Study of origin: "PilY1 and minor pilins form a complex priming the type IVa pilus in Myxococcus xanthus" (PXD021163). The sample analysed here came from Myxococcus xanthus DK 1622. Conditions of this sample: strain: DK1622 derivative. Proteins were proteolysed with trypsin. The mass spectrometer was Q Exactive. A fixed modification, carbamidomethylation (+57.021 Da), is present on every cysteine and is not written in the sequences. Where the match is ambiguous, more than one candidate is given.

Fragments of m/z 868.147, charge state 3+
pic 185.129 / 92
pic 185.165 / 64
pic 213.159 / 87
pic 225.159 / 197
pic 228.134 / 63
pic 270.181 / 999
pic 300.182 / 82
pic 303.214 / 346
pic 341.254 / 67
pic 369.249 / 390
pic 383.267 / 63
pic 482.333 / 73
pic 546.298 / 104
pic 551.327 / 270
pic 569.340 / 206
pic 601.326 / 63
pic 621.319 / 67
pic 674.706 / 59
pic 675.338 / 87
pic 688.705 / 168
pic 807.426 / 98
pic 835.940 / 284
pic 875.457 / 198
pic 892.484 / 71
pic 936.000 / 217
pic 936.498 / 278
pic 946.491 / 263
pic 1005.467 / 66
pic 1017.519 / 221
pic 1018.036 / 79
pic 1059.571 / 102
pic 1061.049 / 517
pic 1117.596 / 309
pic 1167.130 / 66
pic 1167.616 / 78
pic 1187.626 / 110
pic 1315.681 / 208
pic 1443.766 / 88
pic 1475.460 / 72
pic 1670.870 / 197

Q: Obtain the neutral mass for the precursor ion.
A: It is 2601.419 Da, since (m/z − 1.00728) × 3 gives that value.

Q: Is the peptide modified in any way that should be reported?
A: Negative.

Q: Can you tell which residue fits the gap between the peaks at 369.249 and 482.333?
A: Peak-to-peak difference 113.084; matches leucine or isoleucine (L/I), residue mass 113.084.

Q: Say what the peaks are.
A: 303.214 is y2; 546.298 is y4; 675.338 is y5; 875.457 is y7; 946.491 is y8; 1059.571 is y9; 1187.626 is y10; 1315.681 is y11; 1443.766 is y12; 807.426 is y14(2+); 1670.870 is y15; 835.940 is y15(2+); 892.484 is y16(2+); 936.000 is y17(2+); 1017.519 is y18(2+); 1061.049 is y19(2+); 1117.596 is y20(2+); 1167.130 is y21(2+); 270.181 is b3; 369.249 is b4; 482.333 is b5; 341.254 is a4; 185.129 is int LA; 185.165 is int LV-CO; 213.159 is int LV; 228.134 is int LGG; 936.498 is y17(2+) 13C

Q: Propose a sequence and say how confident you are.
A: GLVVISYSLGGLQQQLASLEQDKR (confidence 99%)

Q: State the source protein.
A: HAMP domain protein (MXAN_4562, Q1D3P3), residues 228 to 251.

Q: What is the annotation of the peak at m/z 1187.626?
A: The m/z 1187.626 peak is y10, meaning the last 10 residues (QLASLEQDKR), charge 1+.

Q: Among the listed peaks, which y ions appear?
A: y2, y4, y5, y7, y8, y9, y10, y11, y12, y14, y15, y16, y17, y18, y19, y20 and y21.

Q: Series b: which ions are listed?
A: b3, b4 and b5.